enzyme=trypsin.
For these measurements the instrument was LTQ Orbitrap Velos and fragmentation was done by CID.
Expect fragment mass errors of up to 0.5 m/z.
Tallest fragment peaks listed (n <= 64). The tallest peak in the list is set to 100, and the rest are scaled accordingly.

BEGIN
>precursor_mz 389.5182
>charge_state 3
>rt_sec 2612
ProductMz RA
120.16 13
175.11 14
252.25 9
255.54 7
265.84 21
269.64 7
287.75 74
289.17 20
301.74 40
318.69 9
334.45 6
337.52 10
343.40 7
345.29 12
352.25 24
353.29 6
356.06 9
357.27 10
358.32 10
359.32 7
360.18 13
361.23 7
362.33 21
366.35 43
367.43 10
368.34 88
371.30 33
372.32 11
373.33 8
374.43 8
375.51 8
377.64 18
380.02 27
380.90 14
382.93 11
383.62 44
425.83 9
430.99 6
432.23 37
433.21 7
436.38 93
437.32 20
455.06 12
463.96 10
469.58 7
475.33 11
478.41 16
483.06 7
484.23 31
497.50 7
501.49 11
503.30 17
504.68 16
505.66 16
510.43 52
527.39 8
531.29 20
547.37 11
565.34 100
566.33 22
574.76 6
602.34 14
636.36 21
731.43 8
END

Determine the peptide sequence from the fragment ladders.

Neutral mass 1165.533 Da (precursor m/z 389.5182, 3+).

y series read C-terminus first; origin at water plus a proton (19.018):
y1 175.11: +156.09 = R
y2 289.17: +114.06 = N
y3 436.38: +147.21 = F
y4 565.34: +128.96 = E
y5 636.36: +71.02 = A
Delta mass, final y ion to intact peptide (MH+): 530.18 = residues left unassigned

b ions: N-terminus first, starting mass one proton (1.007):
b 432.23: +431.22 = residues left unassigned
b 531.29: +99.06 = V
b 602.34: +71.05 = A
b 731.43: +129.09 = E
Last b ion to MH+ minus water: 417.10 = residues left unassigned

These singly charged ions give only part of the sequence: {431.22}VAEFNR.

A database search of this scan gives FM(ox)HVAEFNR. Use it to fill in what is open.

431.22 Da is FM(ox)H, whose residues add up to 431.163.
Total: 1165.534 Da calculated, 1165.533 Da from the precursor.

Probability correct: 98%
Labelled peaks: 175.11 [y1], 289.17 [y2], 436.38 [y3], 565.34 [y4], 636.36 [y5], 318.69 [y5(2+)], 368.34 [y6(2+)], 510.43 [y8(2+)], 432.23 [b3], 531.29 [b4], 602.34 [b5], 301.74 [b5(2+)], 731.43 [b6], 366.35 [b6(2+)], 357.27 [b6-H2O(2+)], 383.62 [precursor-H2O(3+)], 120.16 [immonium F], 433.21 [b3 13C], 437.32 [y3 13C], 566.33 [y4 13C]